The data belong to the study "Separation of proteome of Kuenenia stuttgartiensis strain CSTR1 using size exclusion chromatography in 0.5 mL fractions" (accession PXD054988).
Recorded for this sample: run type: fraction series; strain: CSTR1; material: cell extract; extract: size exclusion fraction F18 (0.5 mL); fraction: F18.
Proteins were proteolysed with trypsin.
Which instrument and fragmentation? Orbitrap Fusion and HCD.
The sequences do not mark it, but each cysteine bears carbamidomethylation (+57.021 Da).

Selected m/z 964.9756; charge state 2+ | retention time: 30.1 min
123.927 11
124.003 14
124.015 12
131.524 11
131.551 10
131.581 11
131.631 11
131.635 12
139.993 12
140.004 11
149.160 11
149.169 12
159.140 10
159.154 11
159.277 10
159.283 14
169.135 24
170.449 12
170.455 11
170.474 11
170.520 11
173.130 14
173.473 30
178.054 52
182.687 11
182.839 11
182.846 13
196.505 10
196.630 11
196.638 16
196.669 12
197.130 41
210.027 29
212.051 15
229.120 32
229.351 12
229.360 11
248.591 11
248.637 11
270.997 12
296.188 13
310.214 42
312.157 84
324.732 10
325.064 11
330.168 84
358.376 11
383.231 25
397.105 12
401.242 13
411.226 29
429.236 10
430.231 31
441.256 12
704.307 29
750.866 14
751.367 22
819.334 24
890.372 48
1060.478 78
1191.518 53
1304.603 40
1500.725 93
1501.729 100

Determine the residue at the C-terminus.
Lysine, written K.

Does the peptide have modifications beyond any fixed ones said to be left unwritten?
No.

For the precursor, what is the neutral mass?
1927.937 Da; that is (m/z − 1.00728) times 2.

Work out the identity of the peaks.
y4 (430.231); y6 +CN (704.307); y7 +D (819.334); y8 +A (890.372); y10 +GI (1060.478); y11 +M (1191.518); y12 +L (1304.603); y14 +PV (1500.725); y14++ (750.866); b2 +LD (229.120); b3 +T (330.168); b4 +V (429.236); b3-H2O (312.157); b4-H2O (411.226); a4 (401.242); internal VP-CO (169.135); internal VP (197.130); internal PVL (310.214); internal PVLM (441.256); y14++ isotope (751.367); y14 isotope (1501.729)

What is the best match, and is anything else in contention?
1. LDTVPVLMGIADCNPDAK, very strong

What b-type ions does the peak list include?
b2, b3 and b4.

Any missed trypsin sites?
It has none.

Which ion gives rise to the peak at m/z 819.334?
Ion y7 is the peak at m/z 819.334: the last 7 residues (DCNPDAK), charge 1+.

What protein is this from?
Homoserine dehydrogenase (hom, Q1Q4Z4, Kuenenia stuttgartiensis), residues 33 to 50.